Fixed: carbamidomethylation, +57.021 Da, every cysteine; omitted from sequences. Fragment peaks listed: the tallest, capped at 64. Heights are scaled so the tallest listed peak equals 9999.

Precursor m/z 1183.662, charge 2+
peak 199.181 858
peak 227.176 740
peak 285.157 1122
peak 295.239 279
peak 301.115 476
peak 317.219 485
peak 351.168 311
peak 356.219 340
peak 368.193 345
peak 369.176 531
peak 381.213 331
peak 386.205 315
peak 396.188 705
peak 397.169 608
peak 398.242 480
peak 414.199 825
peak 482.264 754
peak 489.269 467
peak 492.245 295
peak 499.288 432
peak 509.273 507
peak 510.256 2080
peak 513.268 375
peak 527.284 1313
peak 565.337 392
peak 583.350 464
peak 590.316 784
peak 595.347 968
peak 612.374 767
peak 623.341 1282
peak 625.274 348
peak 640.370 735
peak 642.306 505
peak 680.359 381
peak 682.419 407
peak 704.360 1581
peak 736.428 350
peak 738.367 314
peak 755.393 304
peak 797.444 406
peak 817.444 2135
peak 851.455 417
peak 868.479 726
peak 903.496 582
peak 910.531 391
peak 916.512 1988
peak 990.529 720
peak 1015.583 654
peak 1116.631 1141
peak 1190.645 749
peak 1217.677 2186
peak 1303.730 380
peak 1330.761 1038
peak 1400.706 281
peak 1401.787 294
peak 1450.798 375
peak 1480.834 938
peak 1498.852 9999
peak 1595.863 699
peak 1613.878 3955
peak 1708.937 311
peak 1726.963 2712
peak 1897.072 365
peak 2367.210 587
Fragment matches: y(3)+ 317.22 | y(5)+ 489.27 | y(6)+ 590.32 | y(7)+ 704.36 | y(8)+ 817.44 | y(9)+ 916.51 | y(10)+ 1015.58 | y(11)+ 1116.63 | y(12)+ 1217.68 | y(13)+ 1330.76 | y(14)+ 1401.79 | y(15)+ 1498.85 | y(16)+ 1613.88 | y(17)+ 1726.96 | y(19)+ 1897.07 | b(2)+ 227.18 | b(3)+ 356.22 | b(5)+ 527.28 | b(6)+ 640.37 | b(8)+ 868.48 | y(15)-H2O+ 1480.83 | y(16)-H2O+ 1595.86 | b(5)-H2O+ 509.27 | b(5)-NH3+ 510.26 | b(6)-NH3+ 623.34 | b(7)-NH3+ 736.43 | b(8)-NH3+ 851.46 | a(2)+ 199.18 | a(5)+ 499.29 | a(6)+ 612.37 | internal NGL 285.16 | internal ENG 301.12 | internal LNTG 386.21 | internal NGLL 398.24 | internal IENG 414.20 | internal PALTTV 583.35
Proposed sequence: LIENGLLDPALTTVVLNTGDGLK
Estimated probability: 99%
Close rivals: none in contention
Molecular formula: C105H180N26O35
Intensity explained: 78%
Backbone bonds with an ion: 18 of 22
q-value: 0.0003
Source protein: Threonine synthase (thrC3, A0ABY3Z0Q9)
Location: 378-400

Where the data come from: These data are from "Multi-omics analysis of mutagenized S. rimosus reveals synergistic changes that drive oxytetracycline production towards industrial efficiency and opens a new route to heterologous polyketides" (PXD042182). The analysed material came from Streptomyces rimosus subsp. rimosus. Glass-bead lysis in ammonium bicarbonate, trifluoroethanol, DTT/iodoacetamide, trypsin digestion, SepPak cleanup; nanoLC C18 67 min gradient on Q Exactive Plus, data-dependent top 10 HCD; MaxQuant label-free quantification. The sample: material: cells. Peptides were produced with trypsin as the protease. The software merged each recognised isotope cluster into one peak at charge 1.